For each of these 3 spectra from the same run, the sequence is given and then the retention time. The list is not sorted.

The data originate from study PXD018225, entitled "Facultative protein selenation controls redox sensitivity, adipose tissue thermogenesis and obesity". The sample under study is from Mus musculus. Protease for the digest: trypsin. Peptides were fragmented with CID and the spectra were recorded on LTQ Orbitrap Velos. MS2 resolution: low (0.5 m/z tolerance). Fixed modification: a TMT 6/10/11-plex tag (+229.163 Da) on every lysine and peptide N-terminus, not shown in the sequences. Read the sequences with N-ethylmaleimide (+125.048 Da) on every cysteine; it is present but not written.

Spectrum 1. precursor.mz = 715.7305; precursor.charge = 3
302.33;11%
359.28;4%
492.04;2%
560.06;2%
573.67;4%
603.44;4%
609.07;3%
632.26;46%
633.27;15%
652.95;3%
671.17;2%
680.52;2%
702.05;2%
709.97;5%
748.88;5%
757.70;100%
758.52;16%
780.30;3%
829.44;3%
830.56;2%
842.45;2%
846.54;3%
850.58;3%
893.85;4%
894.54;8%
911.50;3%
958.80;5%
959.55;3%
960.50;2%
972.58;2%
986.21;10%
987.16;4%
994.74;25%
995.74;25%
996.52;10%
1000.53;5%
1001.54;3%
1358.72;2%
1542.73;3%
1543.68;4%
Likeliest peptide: ESADPLSAWLQDAKR
How sure: 0.99
Peak identities:
y11²⁺: 757.70
b4: 632.26
b4 13C: 633.27
y3²⁺: 302.33
b14²⁺: 986.21
b8: 1000.53
precursor-H2O³⁺: 709.97
b1: 359.28
y3: 603.44
b7-H2O: 911.50
y13²⁺: 850.58
y8²⁺: 609.07
y5-NH3: 829.44
b8 13C: 1001.54
y5: 846.54
b12: 1542.73
b6: 842.45
y5-NH3 13C: 830.56
Eluted at 72.3 min

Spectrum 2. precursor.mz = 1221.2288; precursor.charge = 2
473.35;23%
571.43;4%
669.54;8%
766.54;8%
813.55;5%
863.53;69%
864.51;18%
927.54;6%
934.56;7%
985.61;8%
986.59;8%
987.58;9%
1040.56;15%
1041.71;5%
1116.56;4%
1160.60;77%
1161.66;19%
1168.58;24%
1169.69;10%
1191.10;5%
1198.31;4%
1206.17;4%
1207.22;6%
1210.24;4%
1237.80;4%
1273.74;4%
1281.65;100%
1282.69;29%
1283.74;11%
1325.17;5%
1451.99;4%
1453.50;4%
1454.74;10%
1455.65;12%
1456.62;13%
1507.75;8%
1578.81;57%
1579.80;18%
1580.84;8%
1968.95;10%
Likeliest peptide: LLDLENIQIPEAPPPVPK
How sure: 0.99
Peak identities:
b9: 1281.65
y9: 1160.60
y6: 863.53
b12: 1578.81
b9 13C: 1282.69
b8: 1168.58
y2: 473.35
y9 13C: 1161.66
y6 13C: 864.51
b12 13C: 1579.80
b7: 1040.56
b16 or y16-NH3: 1968.95
b8 13C: 1169.69
y5: 766.54
b11: 1507.75
y4: 669.54
y7: 934.56
b6: 927.54
b7 13C: 1041.71
b5: 813.55
b3: 571.43
y10: 1273.74
Eluted at 127.3 min

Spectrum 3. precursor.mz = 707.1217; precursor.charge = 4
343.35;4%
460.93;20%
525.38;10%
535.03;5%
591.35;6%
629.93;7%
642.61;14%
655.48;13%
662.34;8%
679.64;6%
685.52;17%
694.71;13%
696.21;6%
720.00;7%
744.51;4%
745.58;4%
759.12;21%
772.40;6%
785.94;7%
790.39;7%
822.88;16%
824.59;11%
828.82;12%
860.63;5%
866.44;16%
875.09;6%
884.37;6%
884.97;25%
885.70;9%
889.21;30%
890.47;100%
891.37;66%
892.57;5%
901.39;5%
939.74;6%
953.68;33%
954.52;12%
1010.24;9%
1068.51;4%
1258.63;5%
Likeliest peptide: LQATEEKEEMEELQAYNRR
How sure: 0.99
Peak identities:
b12²⁺: 953.68
b11²⁺: 889.21
b9²⁺: 759.12
y7²⁺: 460.93
y14³⁺ or b8-H2O²⁺: 685.52
y13³⁺: 642.61
b8²⁺: 694.71
y10²⁺: 655.48
y18³⁺: 828.82
b10²⁺: 824.59
b3-NH3 or y8²⁺: 525.38
b13²⁺: 1010.24
y5-NH3: 662.34
b7²⁺: 629.93
y6-NH3: 790.39
y17³⁺: 785.94
y11²⁺: 720.00
b5: 772.40
y4-NH3: 591.35
b6: 901.39
b7: 1258.63
b1: 343.35
a5: 744.51
Eluted at 36.7 min